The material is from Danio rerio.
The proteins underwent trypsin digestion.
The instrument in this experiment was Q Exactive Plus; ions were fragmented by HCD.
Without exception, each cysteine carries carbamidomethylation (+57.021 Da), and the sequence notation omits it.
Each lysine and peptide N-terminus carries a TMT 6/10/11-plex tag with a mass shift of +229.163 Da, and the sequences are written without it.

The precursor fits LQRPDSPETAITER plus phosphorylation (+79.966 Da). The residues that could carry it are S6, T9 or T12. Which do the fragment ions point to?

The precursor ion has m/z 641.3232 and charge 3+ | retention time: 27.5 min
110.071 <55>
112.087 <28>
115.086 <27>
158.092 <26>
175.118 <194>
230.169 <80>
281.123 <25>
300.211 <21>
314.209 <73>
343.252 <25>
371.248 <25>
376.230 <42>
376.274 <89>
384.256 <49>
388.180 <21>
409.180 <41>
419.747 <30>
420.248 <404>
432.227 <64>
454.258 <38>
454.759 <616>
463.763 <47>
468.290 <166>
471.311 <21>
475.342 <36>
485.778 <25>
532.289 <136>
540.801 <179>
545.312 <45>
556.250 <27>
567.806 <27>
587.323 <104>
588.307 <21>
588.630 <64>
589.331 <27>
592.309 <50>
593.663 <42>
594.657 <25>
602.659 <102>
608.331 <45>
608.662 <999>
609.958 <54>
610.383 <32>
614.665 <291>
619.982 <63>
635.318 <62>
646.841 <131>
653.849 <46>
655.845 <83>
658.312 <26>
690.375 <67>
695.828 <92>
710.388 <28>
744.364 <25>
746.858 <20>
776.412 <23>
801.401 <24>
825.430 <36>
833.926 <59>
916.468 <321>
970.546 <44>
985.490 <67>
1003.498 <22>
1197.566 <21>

The ion evidence from y6 at 690.375 and y8 at 916.468 matches a modified S6 and not a modification on T9. S6, not T12, is consistent with y5 at 589.331, y6 at 690.375 and y8 at 916.468. S6 bears the modification, and the peptide is LQRPDS(+79.97)PETAITER.

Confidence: secure, 99%
What each peak is: 112.087 = immonium R-NH3 | 158.092 = y1-NH3 | 175.118 = y1 | 230.169 = whole tag | 314.209 = b3 2+ | 343.252 = b1 | 388.180 = y3-NH3 | 420.248 = b5 2+ | 454.759 = b6-H3PO4 2+ | 471.311 = b2 | 567.806 = b8-H3PO4 2+ | 589.331 = y5 | 608.662 = prec-H3PO4 3+ | 610.383 = b3-NH3 | 635.318 = prec-H2O 3+ | 653.849 = b10-H3PO4 2+ | 658.312 = b9-H2O 2+ | 690.375 = y6 | 710.388 = b11-H3PO4 2+ | 801.401 = y7-H2O | 825.430 = b13-H3PO4 2+ | 916.468 = y8 | 985.490 = y9-H3PO4 | 1197.566 = y11-H3PO4